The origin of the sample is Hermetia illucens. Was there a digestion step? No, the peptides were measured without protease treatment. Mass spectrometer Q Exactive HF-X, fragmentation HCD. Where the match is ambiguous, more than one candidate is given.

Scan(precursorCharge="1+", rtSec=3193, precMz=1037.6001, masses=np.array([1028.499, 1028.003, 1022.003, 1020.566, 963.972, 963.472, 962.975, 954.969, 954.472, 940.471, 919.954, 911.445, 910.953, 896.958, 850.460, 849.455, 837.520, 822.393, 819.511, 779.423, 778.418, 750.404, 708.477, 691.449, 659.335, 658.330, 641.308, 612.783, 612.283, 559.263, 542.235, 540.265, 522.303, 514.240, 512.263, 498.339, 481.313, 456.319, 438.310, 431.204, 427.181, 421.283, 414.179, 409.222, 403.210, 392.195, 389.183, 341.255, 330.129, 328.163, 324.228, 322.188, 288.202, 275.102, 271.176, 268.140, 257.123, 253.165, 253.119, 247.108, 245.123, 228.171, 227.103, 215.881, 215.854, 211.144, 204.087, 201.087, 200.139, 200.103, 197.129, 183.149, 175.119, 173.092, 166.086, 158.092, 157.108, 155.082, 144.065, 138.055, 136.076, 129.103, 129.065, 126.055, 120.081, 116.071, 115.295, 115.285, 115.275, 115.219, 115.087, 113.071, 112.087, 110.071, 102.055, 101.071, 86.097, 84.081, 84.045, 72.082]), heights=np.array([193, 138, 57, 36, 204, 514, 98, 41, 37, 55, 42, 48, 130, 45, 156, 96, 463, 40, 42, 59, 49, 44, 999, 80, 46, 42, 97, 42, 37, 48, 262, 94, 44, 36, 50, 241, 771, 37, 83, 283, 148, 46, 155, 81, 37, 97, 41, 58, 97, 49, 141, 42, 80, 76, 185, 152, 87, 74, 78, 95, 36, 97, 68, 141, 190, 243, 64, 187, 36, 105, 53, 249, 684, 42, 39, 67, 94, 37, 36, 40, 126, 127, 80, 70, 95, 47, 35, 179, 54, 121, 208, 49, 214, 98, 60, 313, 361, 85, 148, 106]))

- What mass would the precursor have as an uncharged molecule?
  1036.593 Da, where the mass equals 1 times (m/z − 1.00728).

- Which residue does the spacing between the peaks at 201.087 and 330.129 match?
  A gap of 129.042 fits glutamate (E), residue mass 129.043.

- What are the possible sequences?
  AEEPIPILR
Match probability: 99%

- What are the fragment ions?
  175.12: y1, 288.20: y2, 498.34: y4, 708.48: y6, 837.52: y7, 201.09: b2, 330.13: b3, 427.18: b4, 540.27: b5, 750.40: b7, 157.11: y1-H2O, 481.31: y4-NH3, 691.45: y6-NH3, 819.51: y7-H2O, 173.09: a2, 1020.57: p-NH3, 324.23: int. IPI, 421.28: int. PIPI, 84.05: immonium E-H2O, 86.10: immonium L/I, 102.06: immonium E, 112.09: immonium R-NH3